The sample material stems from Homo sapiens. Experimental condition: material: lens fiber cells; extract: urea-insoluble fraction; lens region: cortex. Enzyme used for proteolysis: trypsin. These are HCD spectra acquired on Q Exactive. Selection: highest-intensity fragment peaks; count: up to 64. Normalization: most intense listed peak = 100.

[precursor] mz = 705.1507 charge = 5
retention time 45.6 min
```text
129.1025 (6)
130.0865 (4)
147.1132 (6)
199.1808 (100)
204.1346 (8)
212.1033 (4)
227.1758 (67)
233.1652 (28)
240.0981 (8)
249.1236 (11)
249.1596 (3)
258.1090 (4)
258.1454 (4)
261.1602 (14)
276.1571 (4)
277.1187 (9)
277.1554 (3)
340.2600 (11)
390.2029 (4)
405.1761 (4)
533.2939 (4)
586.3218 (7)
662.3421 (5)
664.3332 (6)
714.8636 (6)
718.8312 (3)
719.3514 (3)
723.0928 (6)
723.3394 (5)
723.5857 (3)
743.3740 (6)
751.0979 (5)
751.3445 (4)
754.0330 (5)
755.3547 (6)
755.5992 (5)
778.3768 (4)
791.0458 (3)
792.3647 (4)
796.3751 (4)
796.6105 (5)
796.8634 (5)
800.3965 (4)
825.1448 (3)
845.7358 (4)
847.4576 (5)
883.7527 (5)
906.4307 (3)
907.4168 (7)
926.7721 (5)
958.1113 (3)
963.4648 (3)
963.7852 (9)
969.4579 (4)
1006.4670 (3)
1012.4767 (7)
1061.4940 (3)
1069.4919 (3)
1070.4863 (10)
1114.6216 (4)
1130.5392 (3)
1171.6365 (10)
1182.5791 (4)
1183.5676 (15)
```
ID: IIIFEQENFQGHSHELNGPC[+57.0215]PNLK[+57.0215]ETGVEK - 60%; IIIFEQENFQGHSHELNGPC[+57.0215]PNLKE[+57.0215]TGVEK - 15%; anything else - 25%
Measured neutral mass: 3520.717 Da
Peak assignments for the first candidate: 147.1132 y1 +K, 276.1571 y2 +E, 533.2939 y5 +TGV, 662.3421 y6 +E, 847.4576 y7 +K[+57.0215], 1171.6365 y10 +PNL, 586.3218 y10++, 714.8636 y12++ +PC[+57.0215], 743.3740 y13++ +G, 800.3965 y14++ +N, 1130.5392 y20++, 754.0330 y20+++, 845.7358 y22+++ +FQ, 883.7527 y23+++ +N, 926.7721 y24+++ +E, 969.4579 y25+++ +Q, 1012.4767 y26+++ +E, 1061.4940 y27+++ +F, 227.1758 b2 +II, 340.2600 b3 +I, 129.1025 y1-H2O, 130.0865 y1-NH3, 258.1454 y2-H2O, 199.1808 a2, 212.1033 int. PN, 233.1652 int. IF-CO, 240.0981 int. EQ-H2O, 249.1236 int. FE-CO, 258.1090 int. EQ, 261.1602 int. IF, 277.1187 int. FE, 390.2029 int. IFE, 405.1761 int. FEQ